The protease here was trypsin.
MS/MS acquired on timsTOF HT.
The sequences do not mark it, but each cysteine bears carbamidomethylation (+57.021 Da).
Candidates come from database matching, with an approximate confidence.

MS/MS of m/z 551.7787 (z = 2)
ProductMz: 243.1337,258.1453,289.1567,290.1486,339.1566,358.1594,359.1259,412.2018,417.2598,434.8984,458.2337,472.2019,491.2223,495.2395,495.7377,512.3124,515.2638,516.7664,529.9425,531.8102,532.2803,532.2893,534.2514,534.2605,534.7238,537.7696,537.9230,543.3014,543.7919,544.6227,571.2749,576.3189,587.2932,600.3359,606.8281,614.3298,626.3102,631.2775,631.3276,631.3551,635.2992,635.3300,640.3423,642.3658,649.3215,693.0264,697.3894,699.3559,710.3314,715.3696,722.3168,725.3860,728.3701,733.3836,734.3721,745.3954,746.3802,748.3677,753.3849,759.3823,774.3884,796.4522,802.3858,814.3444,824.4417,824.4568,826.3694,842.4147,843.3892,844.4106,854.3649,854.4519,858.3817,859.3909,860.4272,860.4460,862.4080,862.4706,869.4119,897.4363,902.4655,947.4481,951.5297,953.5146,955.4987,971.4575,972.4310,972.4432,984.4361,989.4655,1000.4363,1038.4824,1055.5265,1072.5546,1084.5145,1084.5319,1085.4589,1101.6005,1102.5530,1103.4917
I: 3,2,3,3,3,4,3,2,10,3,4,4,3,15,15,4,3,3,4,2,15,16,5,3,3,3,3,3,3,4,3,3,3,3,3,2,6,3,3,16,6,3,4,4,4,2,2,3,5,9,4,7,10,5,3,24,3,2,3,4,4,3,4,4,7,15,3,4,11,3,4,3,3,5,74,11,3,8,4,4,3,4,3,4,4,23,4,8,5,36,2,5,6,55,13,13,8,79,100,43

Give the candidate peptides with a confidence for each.
IEDNVDKNR, 0.99

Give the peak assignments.
b2 at 243.1337, y2 at 289.1567, b3 at 358.1594, y3 at 417.2598, b4 at 472.2019, y8++ at 495.2395, y8++ M+1 at 495.7377, y4-NH3 at 515.2638, y4 at 532.2803, b5 at 571.2749, y5-NH3 at 614.3298, y5 at 631.3551, y6-NH3 at 728.3701, y6 at 745.3954, y7-H2O at 842.4147, y7-NH3 at 843.3892, y7 at 860.4272, y8-H2O at 971.4575, y8-NH3 at 972.4432, y8 at 989.4655, prec at 1102.5530

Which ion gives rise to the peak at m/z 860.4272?
Peak at m/z 860.4272, assigned y7: the last 7 residues (DNVDKNR), charge 1+.

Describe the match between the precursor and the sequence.
Compared with the calculated m/z (551.7780), the error amounts to +1.3 ppm.